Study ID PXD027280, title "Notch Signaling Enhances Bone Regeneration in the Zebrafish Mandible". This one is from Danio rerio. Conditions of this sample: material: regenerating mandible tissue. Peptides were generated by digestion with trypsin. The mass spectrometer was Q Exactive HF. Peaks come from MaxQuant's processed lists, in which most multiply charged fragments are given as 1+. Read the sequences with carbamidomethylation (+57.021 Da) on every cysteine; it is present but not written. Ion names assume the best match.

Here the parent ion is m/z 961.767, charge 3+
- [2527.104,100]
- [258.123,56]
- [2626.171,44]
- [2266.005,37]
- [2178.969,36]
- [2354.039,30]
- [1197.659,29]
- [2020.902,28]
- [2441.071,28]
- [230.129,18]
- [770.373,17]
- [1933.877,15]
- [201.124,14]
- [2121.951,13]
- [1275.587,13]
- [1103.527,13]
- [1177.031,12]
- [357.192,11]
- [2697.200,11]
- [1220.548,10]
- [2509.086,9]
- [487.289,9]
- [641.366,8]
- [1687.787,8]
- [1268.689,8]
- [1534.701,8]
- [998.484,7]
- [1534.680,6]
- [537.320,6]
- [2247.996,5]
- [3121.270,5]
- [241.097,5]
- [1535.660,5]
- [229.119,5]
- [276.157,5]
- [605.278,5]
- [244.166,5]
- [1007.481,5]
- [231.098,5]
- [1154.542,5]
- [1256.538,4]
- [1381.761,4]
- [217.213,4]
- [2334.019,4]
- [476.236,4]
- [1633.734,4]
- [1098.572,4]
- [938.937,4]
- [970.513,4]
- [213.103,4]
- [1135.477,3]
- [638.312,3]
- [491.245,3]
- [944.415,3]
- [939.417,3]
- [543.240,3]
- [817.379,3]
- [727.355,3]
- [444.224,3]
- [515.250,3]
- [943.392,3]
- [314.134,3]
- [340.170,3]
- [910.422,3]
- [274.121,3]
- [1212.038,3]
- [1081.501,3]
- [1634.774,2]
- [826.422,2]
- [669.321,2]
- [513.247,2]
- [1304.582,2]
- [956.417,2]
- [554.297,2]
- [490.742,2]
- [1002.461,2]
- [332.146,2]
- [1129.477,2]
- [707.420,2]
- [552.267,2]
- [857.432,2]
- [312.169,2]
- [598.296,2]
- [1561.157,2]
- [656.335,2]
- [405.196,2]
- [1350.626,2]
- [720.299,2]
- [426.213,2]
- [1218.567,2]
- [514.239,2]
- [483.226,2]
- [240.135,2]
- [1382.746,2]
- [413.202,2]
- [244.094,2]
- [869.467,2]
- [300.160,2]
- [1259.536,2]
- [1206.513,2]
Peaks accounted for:
201.12,int. DI-CO
229.12,int. DI
230.13,a2+
258.12,b2+
276.16,y2+
357.19,b3+
405.20,y3+
426.21,b4-H2O+
444.22,b4+
476.24,y4+
513.25,b5-H2O+
552.27,y9++
605.28,y5+
720.30,y6+
817.38,y14++
910.42,y15++
938.94,y16++
1103.53,y9+
1177.03,y22++
1212.04,y23-NH3++
1218.57,y10+
1220.55,y23++
1275.59,y11+
1304.58,b25++
1534.68,y13+
1633.73,y14+
1933.88,y17+
2020.90,y18+
2121.95,y19+
2178.97,y20+
2248.00,y21-H2O+
2266.01,y21+
2509.09,y24-H2O+
2527.10,y24+
2626.17,y25+
2697.20,y26+
Rank 1: WAVSSSSGTSGGWVCVGDINRDEAEEK
Chance of being right: 99%
Calculated monoisotopic mass: 2882.2777 Da
Explained intensity: 62%
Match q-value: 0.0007
Protein: Deoxyribonuclease-2-alpha (dnase2, B0JZP5)
Residues: 300-326
Taxon: Danio rerio
Precursor neutral mass: 2882.279 Da
Order not shown by the fragments: C15-V16, I19-R21, E26-K27